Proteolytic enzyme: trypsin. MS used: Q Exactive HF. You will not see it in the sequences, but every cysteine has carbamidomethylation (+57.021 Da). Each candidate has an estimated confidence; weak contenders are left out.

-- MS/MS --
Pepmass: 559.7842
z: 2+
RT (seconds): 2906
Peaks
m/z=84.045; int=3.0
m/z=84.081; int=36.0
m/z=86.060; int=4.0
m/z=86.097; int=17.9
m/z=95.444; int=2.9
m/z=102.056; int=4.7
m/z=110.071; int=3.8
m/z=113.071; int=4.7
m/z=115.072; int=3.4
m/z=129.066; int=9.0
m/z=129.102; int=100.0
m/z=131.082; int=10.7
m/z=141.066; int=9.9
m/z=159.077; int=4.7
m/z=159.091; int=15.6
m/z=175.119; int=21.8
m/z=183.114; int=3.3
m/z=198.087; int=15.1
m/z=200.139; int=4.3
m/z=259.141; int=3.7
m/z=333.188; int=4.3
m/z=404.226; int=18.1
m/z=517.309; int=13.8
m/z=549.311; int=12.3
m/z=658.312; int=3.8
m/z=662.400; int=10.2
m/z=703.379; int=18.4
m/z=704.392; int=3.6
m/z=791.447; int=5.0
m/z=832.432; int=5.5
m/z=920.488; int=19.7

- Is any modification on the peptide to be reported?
  None to report.

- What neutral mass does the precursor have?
  Multiplying (m/z − 1.00728) by 2 gives a neutral mass of 1117.554 Da.

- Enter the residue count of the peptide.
  11 amino acid residues.

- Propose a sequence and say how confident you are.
  GTGAEWIAGTR
Chance of being right: 0.99

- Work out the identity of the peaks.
  84.045,immonium E-18
86.097,immonium L/I
102.056,immonium E
129.066,internal GA
131.082,a2
141.066,b2-18
159.077,b2
159.091,immonium W
175.119,y1
198.087,b3-18
259.141,y2-17
333.188,y3
404.226,y4
517.309,y5
703.379,y6
832.432,y7

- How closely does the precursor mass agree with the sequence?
  The theoretical value, m/z 559.7831, yields a relative error of +2.0 ppm.

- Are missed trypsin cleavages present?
  Count: 0.